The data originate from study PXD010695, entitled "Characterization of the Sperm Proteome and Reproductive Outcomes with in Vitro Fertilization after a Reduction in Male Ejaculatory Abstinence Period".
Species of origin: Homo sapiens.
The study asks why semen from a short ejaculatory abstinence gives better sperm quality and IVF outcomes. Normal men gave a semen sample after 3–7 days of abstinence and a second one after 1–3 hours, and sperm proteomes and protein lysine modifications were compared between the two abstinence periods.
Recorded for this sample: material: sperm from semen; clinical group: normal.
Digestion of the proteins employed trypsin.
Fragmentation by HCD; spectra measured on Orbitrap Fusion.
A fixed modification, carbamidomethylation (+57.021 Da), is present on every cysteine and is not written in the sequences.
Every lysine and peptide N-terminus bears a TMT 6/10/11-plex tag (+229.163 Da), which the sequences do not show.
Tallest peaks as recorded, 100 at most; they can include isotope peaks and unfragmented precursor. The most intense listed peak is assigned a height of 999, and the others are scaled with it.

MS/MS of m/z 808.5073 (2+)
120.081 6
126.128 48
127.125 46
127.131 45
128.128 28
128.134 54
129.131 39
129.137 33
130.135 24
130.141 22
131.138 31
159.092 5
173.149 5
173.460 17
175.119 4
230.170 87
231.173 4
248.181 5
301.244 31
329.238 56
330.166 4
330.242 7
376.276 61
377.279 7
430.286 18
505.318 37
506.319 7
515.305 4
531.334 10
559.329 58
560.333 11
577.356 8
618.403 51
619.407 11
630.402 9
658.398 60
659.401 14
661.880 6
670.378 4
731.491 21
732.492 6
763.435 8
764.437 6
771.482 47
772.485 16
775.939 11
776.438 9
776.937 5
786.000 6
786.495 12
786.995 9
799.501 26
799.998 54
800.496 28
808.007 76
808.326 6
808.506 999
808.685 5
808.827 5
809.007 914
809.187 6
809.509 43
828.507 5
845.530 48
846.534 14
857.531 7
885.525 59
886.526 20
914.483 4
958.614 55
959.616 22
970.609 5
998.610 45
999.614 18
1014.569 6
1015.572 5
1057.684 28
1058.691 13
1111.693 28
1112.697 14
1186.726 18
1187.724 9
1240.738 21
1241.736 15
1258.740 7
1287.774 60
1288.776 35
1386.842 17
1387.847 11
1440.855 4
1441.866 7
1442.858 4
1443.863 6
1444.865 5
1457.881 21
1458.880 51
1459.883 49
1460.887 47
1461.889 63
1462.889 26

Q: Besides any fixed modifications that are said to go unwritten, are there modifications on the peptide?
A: Nope.

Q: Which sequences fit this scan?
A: VTEVLNILEK
Estimated probability: 0.99

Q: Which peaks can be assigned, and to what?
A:
126.128 reporter ion
127.125 reporter ion
127.131 reporter ion
128.128 reporter ion
128.134 reporter ion
129.131 reporter ion
129.137 reporter ion
130.135 reporter ion
130.141 reporter ion
131.138 reporter ion
230.170 tag ion
231.173 tag ion iso1
301.244 a1
329.238 b1
330.166 TEV internal
330.242 b1 iso1
376.276 y1
377.279 y1 iso1
430.286 b2
505.318 y2
506.319 y2 iso1
531.334 a3
559.329 b3
560.333 b3 iso1
618.403 y3
619.407 y3 iso1
630.402 a4
658.398 b4
659.401 b4 iso1
731.491 y4
732.492 y4 iso1
771.482 b5
772.485 b5 iso1
799.501 precursor-H2O++
799.998 precursor-NH3++
800.496 precursor-NH3++ iso1
808.506 precursor++
809.007 precursor++ iso1
809.509 precursor++ iso2
828.507 y5-NH3
845.530 y5
846.534 y5 iso1
857.531 a6
885.525 b6
886.526 b6 iso1
958.614 y6
959.616 y6 iso1
970.609 a7
998.610 b7
999.614 b7 iso1
1057.684 y7
1058.691 y7 iso1
1111.693 b8
1112.697 b8 iso1
1186.726 y8
1187.724 y8 iso1
1240.738 b9
1241.736 b9 iso1
1287.774 y9
1288.776 y9 iso1

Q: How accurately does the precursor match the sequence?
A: theoretical_mz=808.5054; error=+2.4 ppm.

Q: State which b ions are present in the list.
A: b1, b2, b3, b4, b5, b6, b7, b8 and b9.

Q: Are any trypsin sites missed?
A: Count: 0.